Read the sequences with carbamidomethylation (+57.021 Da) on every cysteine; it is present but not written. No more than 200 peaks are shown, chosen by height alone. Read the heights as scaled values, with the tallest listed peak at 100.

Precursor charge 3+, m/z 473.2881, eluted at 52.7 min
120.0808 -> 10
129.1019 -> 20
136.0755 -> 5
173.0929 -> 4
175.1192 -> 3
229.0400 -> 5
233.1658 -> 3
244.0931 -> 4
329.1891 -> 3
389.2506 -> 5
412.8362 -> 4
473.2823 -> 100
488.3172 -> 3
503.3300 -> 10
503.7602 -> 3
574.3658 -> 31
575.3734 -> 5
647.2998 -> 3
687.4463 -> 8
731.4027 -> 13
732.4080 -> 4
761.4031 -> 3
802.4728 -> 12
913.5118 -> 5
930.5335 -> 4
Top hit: KLFVQDLATRVK 0.99
Molecular formula: C65H112N18O17
Theoretical neutral mass: 1416.8453 Da
Mass error: -2.0 ppm
Intensity explained: 89%
Protein match: Kinesin-1 heavy chain (KIF5B, P33176)
Location: 801-812
Taxon: Homo sapiens
Neutral mass: 1416.842 Da
Ions assigned: 503.33: y4 | 574.37: y5 | 687.45: y6 | 802.47: y7 | 930.53: y8 | 389.25: b3 | 488.32: b4 | 731.40: b6 | 129.10: y1-H2O | 913.51: y8-NH3 | 473.28: p^3+ | 173.09: int(AT) | 244.09: int(QD) | 329.19: int(ATR) | 120.08: imm F | 575.37: y5 isotope | 732.41: b6 isotope

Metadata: Biological source: Homo sapiens. Recorded for this sample: material: frontal cortex; clinical group: Alzheimer's disease. Proteins were proteolysed with Lys-N. MS instrument: Orbitrap Eclipse | fragmentation: HCD.